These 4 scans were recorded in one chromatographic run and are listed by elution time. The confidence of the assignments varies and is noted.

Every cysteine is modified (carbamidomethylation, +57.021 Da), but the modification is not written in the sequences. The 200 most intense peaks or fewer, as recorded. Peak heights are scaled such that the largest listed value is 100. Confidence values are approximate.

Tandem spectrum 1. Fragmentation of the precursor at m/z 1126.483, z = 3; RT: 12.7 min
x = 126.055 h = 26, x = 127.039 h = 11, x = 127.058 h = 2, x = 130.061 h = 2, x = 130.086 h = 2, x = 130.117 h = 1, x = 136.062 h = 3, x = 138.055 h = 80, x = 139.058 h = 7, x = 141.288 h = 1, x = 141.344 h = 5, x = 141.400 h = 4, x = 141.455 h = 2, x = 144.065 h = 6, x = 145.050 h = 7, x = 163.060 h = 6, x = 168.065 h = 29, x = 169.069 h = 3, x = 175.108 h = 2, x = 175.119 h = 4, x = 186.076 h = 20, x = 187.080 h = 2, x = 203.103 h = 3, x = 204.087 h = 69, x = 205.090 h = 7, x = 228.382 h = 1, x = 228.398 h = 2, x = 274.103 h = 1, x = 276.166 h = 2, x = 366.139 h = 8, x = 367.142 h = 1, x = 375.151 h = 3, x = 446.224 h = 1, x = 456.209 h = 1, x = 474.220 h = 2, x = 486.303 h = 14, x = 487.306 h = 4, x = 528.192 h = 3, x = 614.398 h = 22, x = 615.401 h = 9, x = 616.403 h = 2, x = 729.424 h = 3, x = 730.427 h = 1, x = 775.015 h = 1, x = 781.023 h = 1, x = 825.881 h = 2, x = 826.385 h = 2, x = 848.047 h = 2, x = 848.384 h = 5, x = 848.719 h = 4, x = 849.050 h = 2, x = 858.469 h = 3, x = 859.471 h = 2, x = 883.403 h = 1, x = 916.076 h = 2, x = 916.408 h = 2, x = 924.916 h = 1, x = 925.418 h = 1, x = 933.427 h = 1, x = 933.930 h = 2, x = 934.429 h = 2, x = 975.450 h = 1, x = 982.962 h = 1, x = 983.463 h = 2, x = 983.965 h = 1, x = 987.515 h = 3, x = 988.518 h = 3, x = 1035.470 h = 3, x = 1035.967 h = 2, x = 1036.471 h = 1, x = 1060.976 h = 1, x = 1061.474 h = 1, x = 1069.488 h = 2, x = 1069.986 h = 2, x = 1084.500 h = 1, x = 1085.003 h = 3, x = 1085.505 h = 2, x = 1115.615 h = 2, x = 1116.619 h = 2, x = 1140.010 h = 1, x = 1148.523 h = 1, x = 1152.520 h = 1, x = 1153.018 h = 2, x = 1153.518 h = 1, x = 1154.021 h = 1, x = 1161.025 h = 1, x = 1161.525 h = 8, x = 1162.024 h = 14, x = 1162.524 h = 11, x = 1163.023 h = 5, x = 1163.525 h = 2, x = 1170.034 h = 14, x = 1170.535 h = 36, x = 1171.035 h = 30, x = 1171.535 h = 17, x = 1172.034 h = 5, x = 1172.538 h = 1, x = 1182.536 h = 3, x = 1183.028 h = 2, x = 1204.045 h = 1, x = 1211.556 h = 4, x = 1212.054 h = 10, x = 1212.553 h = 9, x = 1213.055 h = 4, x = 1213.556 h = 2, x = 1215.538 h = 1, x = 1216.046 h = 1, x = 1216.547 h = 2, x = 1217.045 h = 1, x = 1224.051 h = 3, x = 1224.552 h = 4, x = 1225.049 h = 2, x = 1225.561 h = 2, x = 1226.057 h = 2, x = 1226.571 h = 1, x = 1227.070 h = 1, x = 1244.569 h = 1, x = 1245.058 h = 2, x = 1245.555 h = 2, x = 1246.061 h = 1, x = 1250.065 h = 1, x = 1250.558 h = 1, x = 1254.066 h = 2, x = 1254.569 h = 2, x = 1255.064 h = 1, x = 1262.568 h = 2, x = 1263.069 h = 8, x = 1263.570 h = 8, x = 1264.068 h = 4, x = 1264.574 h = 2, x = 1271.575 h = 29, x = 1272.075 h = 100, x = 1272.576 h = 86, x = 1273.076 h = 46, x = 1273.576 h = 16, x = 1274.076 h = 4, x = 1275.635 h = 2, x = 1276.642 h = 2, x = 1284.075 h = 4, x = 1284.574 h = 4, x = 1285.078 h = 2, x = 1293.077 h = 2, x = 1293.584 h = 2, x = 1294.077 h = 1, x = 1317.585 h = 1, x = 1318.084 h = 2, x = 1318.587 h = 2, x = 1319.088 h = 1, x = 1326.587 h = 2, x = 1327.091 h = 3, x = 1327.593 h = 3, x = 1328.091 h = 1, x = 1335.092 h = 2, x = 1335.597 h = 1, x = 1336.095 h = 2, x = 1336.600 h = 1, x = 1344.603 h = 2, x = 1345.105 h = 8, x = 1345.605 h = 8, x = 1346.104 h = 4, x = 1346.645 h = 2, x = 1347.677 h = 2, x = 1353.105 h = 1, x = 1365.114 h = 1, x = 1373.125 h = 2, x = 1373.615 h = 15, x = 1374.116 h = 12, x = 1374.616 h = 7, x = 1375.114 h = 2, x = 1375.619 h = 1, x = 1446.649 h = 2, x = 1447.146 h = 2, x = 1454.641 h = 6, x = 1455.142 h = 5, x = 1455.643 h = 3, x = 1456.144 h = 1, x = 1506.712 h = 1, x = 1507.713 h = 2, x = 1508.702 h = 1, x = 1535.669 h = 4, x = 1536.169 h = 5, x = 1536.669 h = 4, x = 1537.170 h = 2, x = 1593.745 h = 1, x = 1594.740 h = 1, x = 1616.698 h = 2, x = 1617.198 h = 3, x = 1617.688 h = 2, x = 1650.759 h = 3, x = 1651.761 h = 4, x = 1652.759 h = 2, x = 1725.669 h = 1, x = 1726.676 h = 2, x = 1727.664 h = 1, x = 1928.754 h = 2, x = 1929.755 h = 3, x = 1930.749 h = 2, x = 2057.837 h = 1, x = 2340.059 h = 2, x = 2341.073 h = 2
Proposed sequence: TTGDVTN[Glycan:HexNAc2Hex3Fuc1]GSCACKEEDKPITR, fairly high
Chemical formula: C132H221N31O67S2 | Calculated mass: 3376.4281 Da | Matched intensity: 43% | Bonds covered: 14 of 20 | Measured neutral mass: 3376.427 Da | Residues the ladder does not order: G3-D4, T6-N7, G8-S9, C10-A11, P18-I19
Assignments: 138.055: oxonium HexNAc fragment, 139.058: oxonium HexNAc fragment isotope, 144.065: oxonium HexNAc fragment, 168.065: oxonium HexNAc-2H2O, 169.069: oxonium HexNAc-2H2O isotope, 175.108: a2, 175.119: y1, 186.076: oxonium HexNAc-H2O, 187.080: oxonium HexNAc-H2O isotope, 203.103: b2, 204.087: oxonium HexNAc, 205.090: oxonium HexNAc isotope, 274.103: int TGD, 276.166: y2, 366.139: oxonium HexHexNAc, 367.142: oxonium HexHexNAc isotope, 375.151: b4, 446.224: a5, 456.209: b5-H2O, 474.220: b5, 486.303: y4, 487.306: y4 isotope, 528.192: oxonium Hex2HexNAc, 614.398: y5, 615.401: y5 isotope, 616.403: y5 2nd isotope, 729.424: y6, 730.427: y6 isotope, 825.881: y14++, 826.385: y14++ isotope, 848.047: Y1+++, 848.384: Y1+++ isotope, 848.719: Y1+++ 2nd isotope, 849.050: Y1+++ 3rd isotope, 858.469: y7, 859.471: y7 isotope, 982.962: y17++, 983.463: y17++ isotope, 983.965: y17++ 2nd isotope, 987.515: y8, 988.518: y8 isotope, 1115.615: y9, 1116.619: y9 isotope, 1170.034: Y0++, 1170.535: Y0++ isotope, 1171.035: Y0++ 2nd isotope, 1171.535: Y0++ 3rd isotope, 1271.575: Y1++, 1275.635: y10, 1276.642: y10 isotope, 1344.603: Y1+Fuc++, 1373.125: Y2++, 1506.712: y12, 1507.713: y12 isotope, 1650.759: y14, 1651.761: y14 isotope, 1652.759: y14 2nd isotope, 1725.669: b16, 1726.676: b16 isotope

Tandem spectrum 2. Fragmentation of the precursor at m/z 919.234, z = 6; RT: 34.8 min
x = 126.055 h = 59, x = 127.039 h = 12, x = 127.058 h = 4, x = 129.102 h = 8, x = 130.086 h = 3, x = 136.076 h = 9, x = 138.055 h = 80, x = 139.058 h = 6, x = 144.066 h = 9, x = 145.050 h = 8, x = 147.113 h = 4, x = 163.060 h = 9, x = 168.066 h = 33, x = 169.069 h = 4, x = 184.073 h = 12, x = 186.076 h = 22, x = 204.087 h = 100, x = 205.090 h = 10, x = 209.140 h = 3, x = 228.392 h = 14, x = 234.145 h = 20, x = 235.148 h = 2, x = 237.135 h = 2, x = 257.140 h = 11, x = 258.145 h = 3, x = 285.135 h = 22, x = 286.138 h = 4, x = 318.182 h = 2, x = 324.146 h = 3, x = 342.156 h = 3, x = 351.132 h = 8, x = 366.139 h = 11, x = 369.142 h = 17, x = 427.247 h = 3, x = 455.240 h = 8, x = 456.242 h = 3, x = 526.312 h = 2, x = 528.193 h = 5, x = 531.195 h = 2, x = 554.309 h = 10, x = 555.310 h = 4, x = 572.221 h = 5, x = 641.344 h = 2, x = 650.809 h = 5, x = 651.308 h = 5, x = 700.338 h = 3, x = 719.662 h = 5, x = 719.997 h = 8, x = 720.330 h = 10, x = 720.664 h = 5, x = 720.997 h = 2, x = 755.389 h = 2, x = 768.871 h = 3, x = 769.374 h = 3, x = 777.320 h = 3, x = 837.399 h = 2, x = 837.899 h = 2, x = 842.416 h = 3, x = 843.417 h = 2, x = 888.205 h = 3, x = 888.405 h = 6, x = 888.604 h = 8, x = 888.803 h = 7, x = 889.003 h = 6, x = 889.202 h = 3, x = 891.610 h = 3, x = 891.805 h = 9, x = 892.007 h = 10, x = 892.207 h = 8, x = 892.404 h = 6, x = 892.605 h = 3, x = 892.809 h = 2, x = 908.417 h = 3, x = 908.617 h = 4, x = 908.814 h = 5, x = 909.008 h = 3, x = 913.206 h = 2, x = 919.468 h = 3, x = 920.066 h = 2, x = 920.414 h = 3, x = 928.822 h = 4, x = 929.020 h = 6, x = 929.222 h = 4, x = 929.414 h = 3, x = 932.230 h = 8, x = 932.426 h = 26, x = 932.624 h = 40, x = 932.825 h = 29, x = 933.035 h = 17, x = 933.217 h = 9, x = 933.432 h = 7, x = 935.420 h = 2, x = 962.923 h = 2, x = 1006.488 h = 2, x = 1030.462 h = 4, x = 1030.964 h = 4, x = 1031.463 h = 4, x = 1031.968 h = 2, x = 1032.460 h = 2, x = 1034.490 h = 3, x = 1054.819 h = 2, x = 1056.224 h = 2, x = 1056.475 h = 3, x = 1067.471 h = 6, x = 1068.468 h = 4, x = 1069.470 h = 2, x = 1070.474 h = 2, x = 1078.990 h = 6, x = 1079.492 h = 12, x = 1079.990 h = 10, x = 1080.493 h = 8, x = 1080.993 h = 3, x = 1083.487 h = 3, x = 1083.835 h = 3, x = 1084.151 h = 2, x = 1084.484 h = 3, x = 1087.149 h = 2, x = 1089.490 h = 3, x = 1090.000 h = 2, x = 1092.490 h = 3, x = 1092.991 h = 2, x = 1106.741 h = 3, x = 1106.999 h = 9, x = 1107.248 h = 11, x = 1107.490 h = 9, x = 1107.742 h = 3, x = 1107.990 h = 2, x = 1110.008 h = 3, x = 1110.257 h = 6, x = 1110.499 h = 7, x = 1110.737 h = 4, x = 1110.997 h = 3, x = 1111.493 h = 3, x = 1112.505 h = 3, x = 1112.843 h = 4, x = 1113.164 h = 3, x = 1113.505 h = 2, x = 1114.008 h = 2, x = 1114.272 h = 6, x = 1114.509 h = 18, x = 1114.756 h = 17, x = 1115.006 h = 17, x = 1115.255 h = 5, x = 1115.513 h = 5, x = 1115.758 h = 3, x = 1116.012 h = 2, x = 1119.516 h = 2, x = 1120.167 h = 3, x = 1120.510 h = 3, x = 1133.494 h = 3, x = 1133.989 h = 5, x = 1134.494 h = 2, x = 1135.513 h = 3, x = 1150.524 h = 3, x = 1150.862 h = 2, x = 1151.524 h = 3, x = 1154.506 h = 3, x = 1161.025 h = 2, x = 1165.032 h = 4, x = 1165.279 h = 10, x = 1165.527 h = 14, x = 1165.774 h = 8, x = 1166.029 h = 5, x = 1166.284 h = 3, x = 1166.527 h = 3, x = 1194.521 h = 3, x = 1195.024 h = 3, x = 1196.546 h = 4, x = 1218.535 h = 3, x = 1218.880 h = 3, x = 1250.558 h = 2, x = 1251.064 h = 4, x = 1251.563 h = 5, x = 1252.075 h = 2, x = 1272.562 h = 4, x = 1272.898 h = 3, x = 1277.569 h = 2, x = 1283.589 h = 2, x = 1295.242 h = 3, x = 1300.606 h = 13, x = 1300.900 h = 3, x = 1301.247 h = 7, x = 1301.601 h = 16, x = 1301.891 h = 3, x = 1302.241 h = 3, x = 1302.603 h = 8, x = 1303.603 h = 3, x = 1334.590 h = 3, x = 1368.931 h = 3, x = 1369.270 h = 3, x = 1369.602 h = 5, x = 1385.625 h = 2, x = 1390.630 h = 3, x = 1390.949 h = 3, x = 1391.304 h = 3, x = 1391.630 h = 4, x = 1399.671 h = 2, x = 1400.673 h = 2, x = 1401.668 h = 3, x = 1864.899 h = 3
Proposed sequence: no confident match
Measured neutral mass: 5509.360 Da

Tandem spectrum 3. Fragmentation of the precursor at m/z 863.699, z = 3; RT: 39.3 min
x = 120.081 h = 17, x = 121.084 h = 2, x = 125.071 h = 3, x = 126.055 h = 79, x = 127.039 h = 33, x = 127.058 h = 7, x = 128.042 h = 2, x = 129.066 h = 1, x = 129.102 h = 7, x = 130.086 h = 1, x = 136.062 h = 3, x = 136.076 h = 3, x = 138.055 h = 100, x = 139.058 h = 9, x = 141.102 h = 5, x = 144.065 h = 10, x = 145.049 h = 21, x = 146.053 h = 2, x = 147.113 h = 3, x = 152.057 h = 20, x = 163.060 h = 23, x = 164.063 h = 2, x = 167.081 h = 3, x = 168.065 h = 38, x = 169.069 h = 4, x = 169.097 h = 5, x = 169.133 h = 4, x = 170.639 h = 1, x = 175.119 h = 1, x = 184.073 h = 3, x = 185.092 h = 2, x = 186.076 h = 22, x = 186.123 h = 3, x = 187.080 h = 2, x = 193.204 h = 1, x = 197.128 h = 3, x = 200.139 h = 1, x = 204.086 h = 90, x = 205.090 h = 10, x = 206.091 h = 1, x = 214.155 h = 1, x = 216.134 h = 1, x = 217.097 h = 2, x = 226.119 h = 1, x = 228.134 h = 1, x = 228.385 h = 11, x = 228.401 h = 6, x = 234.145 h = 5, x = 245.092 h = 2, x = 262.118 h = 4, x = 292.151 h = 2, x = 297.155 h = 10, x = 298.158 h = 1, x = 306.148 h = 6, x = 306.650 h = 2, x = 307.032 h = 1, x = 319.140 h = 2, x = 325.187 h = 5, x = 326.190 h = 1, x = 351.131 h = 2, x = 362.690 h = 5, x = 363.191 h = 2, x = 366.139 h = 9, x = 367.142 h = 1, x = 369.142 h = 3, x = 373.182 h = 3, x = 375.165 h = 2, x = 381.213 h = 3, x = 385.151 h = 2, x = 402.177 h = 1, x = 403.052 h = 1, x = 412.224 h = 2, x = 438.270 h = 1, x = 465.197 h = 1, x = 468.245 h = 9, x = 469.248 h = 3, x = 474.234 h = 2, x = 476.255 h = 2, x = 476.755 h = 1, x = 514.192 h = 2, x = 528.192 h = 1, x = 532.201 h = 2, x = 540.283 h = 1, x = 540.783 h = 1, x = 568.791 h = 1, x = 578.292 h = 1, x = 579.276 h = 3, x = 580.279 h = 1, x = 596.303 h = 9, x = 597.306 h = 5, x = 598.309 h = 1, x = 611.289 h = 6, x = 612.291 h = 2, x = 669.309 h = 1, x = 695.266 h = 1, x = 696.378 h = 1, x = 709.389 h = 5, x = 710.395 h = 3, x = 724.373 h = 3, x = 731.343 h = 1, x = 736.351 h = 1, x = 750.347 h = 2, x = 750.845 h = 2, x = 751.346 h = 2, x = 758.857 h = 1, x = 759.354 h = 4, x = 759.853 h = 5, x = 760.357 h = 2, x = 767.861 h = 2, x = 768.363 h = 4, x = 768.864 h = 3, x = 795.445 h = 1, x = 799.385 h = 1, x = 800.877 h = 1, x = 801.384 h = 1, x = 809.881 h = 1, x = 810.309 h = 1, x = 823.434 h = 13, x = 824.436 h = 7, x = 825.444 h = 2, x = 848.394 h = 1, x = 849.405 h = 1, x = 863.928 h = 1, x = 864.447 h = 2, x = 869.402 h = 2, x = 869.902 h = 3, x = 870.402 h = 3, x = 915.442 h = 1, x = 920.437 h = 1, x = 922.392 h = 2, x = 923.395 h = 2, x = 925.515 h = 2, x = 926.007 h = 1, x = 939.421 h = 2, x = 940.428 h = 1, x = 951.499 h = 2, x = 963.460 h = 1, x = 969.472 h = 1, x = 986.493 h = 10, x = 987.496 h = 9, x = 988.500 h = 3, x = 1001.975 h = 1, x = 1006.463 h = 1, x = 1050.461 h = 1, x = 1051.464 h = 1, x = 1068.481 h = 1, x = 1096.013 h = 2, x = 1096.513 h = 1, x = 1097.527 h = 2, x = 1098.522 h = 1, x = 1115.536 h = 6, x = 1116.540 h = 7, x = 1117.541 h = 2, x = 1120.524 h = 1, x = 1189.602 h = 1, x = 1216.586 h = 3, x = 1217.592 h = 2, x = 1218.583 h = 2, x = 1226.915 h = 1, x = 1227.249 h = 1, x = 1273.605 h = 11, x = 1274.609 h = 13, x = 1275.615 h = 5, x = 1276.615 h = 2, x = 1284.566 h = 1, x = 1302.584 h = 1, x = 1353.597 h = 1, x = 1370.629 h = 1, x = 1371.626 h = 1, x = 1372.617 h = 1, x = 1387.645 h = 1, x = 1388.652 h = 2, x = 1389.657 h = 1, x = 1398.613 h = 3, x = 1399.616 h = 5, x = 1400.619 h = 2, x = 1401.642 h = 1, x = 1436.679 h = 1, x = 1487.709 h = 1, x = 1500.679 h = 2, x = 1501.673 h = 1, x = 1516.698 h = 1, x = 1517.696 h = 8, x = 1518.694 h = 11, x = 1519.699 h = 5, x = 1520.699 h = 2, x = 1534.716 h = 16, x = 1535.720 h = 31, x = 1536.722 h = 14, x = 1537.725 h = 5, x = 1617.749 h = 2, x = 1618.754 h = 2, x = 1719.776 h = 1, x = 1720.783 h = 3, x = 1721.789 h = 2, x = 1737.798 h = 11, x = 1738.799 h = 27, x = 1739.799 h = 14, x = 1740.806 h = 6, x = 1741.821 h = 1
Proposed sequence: FN[Glycan:HexNAc2Hex4]GTEYNIQSFSK, fairly high
Chemical formula: C109H165N19O53 | Calculated mass: 2588.0800 Da | Matched intensity: 49% | Bonds covered: 11 of 12 | Measured neutral mass: 2588.075 Da | Residues the ladder does not order: F1-N2
Assignments: 120.081: immonium F, 121.084: immonium F isotope, 129.102: y1-H2O, 130.086: y1-NH3, 136.076: immonium Y, 138.055: oxonium HexNAc fragment, 139.058: oxonium HexNAc fragment isotope, 144.065: oxonium HexNAc fragment, 147.113: y1, 168.065: oxonium HexNAc-2H2O, 169.069: oxonium HexNAc-2H2O isotope, 186.076: oxonium HexNAc-H2O, 187.080: oxonium HexNAc-H2O isotope, 200.139: int NI-CO, 204.086: oxonium HexNAc, 205.090: oxonium HexNAc isotope, 206.091: oxonium HexNAc 2nd isotope, 216.134: y2-H2O, 228.134: int NI, 234.145: y2, 245.092: b2-NH3, 262.118: b2, 319.140: b3, 366.139: oxonium HexHexNAc, 367.142: oxonium HexHexNAc isotope, 381.213: y3, 412.224: y7++, 468.245: y4, 469.248: y4 isotope, 532.201: b5-NH3, 578.292: y5-H2O, 579.276: y5-NH3, 580.279: y5-NH3 isotope, 596.303: y5, 597.306: y5 isotope, 598.309: y5 2nd isotope, 709.389: y6, 710.395: y6 isotope, 767.861: Y0++, 823.434: y7, 824.436: y7 isotope, 825.444: y7 2nd isotope, 869.402: Y1++, 869.902: Y1++ isotope, 870.402: Y1++ 2nd isotope, 922.392: b8-NH3, 923.395: b8-NH3 isotope, 939.421: b8, 940.428: b8 isotope, 986.493: y8, 987.496: y8 isotope, 988.500: y8 2nd isotope, 1097.527: y9-H2O, 1098.522: y9-H2O isotope, 1115.536: y9, 1116.540: y9 isotope, 1117.541: y9 2nd isotope, 1216.586: y10, 1217.592: y10 isotope, 1273.605: y11, 1274.609: y11 isotope, 1275.615: y11 2nd isotope, 1276.615: y11 3rd isotope, 1534.716: Y0, 1737.798: Y1

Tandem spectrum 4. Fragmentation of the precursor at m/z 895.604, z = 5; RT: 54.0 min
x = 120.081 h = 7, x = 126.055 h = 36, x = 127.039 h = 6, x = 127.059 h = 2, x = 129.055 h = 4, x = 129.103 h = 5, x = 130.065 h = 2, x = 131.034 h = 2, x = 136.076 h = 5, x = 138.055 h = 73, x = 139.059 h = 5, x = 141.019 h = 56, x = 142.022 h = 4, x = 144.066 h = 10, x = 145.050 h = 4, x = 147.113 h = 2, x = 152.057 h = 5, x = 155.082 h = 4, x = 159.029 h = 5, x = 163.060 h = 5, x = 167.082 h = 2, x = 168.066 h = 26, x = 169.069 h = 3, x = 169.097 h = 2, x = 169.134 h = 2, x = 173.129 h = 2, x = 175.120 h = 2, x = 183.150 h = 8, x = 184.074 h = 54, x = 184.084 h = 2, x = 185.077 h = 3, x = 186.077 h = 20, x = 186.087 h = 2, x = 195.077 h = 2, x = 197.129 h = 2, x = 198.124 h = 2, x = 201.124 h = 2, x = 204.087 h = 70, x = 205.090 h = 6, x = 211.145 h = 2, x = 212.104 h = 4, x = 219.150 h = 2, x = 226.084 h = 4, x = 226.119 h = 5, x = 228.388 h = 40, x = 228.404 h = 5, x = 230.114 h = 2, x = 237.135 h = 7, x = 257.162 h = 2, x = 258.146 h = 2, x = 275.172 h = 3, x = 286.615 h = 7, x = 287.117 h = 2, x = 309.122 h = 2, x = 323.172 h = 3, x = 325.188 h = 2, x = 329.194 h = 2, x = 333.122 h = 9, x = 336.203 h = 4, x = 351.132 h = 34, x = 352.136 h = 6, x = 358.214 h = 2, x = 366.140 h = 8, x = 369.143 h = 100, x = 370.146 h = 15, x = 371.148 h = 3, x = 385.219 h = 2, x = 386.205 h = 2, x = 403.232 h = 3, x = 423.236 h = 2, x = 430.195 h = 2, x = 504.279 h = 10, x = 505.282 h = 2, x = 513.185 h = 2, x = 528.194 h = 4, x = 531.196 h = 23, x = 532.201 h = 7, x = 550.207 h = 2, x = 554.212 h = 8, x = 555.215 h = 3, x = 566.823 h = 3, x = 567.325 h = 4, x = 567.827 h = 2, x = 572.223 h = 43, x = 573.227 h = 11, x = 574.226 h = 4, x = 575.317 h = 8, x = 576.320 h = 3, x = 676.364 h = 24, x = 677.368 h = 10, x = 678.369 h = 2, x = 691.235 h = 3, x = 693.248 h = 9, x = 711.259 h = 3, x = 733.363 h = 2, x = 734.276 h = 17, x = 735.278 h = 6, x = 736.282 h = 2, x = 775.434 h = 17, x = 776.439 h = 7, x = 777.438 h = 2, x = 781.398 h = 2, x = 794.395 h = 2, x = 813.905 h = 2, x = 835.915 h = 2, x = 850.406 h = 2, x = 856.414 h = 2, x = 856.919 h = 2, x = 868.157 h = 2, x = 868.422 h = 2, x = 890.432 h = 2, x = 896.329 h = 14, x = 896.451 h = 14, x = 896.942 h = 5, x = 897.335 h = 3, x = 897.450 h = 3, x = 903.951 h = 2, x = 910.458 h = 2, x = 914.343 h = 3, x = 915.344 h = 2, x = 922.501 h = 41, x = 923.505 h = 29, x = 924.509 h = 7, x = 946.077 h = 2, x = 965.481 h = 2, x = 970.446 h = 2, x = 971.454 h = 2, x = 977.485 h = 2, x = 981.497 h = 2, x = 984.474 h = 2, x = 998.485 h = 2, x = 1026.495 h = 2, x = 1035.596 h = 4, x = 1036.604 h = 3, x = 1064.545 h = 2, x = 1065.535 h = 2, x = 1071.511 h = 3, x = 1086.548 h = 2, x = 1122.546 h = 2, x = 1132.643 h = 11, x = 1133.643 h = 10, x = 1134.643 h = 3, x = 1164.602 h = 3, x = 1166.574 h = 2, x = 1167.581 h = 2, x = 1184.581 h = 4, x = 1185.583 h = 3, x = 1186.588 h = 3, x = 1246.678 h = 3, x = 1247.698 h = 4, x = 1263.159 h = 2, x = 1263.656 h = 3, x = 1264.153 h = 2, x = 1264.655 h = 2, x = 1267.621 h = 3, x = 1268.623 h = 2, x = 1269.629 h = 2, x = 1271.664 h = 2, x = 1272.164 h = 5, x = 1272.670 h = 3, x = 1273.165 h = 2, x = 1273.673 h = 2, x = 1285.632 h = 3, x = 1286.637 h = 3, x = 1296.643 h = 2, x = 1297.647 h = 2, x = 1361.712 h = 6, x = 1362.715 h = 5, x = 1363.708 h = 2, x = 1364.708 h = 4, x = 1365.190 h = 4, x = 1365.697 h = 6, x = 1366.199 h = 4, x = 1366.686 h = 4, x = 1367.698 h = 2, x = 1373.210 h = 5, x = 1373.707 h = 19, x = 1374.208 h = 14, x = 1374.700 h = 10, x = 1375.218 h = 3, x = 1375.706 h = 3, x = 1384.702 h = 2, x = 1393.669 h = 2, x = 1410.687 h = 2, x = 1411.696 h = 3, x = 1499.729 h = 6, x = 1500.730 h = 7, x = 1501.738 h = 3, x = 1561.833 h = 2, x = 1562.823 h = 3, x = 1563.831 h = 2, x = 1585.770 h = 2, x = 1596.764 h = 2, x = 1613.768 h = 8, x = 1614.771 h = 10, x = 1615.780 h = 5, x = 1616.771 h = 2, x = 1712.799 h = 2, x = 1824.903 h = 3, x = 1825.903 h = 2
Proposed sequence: none found
Measured neutral mass: 4472.984 Da

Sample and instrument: The study covers Spodoptera frugiperda and Trichoplusia ni. Sample details: strain: Sf9; material: whole cell lysate; medium: IPL-41 medium without additives; time: 4 days; extract: tryptic glycopeptides, IP-HILIC enriched; fraction: IP-HILIC fraction 35. Digested with trypsin. Measured on Orbitrap Exploris 480.